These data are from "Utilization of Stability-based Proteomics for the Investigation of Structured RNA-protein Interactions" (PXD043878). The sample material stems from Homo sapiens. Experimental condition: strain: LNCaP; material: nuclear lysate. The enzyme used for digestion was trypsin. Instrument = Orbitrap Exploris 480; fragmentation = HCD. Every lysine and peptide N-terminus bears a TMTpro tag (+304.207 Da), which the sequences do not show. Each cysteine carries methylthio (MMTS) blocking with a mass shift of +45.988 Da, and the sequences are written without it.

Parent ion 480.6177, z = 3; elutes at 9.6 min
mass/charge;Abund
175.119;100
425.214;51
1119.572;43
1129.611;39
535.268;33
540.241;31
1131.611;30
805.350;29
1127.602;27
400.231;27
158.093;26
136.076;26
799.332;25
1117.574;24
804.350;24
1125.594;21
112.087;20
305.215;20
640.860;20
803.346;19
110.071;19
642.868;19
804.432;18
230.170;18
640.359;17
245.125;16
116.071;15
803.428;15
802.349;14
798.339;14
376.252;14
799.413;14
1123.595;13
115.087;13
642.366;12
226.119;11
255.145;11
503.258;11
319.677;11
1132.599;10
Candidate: AKEAQER
Confidence: 90%
Chemical formula: C49[13C]14H108N14[15N]4O19 | Theoretical neutral mass: 1438.8389 Da | Mass error: -5.3 ppm | Intensity explained: 21% | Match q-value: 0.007 | Protein: Leucine-rich repeat-containing protein 59 (LRRC59, Q96AG4) | Position in protein: 179-185 | Organism: Homo sapiens | Measured neutral mass: 1438.831 Da | Order not shown by the fragments: K2-E3, A4-E6
Fragment annotation: 175.119 [y1]; 158.093 [y1-NH3]; 112.087 [R-NH3 immonium]; 305.215 [tag ion]; 376.252 [b1]; 503.258 [y4]